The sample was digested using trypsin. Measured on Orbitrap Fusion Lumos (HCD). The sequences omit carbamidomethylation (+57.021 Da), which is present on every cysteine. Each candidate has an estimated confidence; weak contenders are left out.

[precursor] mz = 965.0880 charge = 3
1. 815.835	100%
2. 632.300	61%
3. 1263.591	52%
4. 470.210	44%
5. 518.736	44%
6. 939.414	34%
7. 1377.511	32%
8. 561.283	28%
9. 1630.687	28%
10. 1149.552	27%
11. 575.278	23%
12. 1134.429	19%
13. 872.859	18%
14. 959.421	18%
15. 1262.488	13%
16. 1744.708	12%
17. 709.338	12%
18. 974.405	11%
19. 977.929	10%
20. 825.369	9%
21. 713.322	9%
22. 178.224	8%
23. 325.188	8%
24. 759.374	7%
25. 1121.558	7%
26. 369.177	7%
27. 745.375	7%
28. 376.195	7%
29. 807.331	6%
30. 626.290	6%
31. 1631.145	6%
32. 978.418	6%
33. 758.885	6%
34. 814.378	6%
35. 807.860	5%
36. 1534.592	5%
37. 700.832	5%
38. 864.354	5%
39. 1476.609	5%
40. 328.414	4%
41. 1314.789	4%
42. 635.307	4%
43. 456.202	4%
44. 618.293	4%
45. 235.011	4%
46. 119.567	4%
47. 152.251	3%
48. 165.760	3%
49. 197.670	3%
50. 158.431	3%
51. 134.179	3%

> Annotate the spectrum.
376.195 = y_3 +SNR, 626.290 = y_5 +SY, 713.322 = y_6 +S, 814.378 = y_7 +T, 974.405 = y_8 +C, 1134.429 = y_9 +C, 1262.488 = y_10 +Q, 1377.511 = y_11 +D, 815.835 = y_14++ +PGV, 1744.708 = y_15 +N, 872.859 = y_15++, 977.929 = y_17++ +PI, 825.369 = b_6, 939.414 = b_7 +N, 470.210 = b_7++, 518.736 = b_8++ +P, 1149.552 = b_9 +I, 575.278 = b_9++, 1263.591 = b_10 +N, 632.300 = b_10++, 709.338 = b_12++ +PG, 807.331 = y_14-NH3++, 864.354 = y_15-NH3++, 700.832 = b_12-NH3++, 1121.558 = a_9, 959.421 = prec-NH3+++, 325.188 = internal-NPI, 369.177 = internal-PGVD

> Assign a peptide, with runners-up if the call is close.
{"CIRHEENPINPGVDQCCTSSYSNR": "99%"}